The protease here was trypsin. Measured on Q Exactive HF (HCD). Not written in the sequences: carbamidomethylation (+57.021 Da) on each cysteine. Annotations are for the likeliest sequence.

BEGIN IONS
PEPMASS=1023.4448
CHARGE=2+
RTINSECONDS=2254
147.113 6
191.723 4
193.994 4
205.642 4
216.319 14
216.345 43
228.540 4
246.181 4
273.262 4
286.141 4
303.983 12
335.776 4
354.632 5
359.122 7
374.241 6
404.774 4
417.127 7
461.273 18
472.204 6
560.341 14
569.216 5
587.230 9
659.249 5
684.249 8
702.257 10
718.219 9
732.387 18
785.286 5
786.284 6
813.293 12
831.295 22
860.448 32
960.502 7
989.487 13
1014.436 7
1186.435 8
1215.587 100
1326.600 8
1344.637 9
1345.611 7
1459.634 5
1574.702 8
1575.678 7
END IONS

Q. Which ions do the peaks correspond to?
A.
  147.113 y(1)
  246.181 y(2)
  286.141 b(3)
  359.122 internal-GDGE
  374.241 y(3)
  417.127 internal-DGED
  461.273 y(4)
  472.204 b(5)
  560.341 y(5)
  569.216 b(6)-H2O
  587.230 b(6)
  684.249 b(7)-H2O
  702.257 b(7)
  732.387 y(7)
  813.293 b(8)-H2O
  831.295 b(8)
  860.448 y(9)
  989.487 y(10)
  1014.436 precursor-H2O++
  1186.435 b(11)
  1215.587 y(12)
  1326.600 y(13)-H2O
  1344.637 y(13)
  1574.702 y(15)

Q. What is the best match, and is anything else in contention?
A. IGDGEDDEPEEGAGDVSQVK (99%)

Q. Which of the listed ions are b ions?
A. b3, b5, b6, b7, b8 and b11.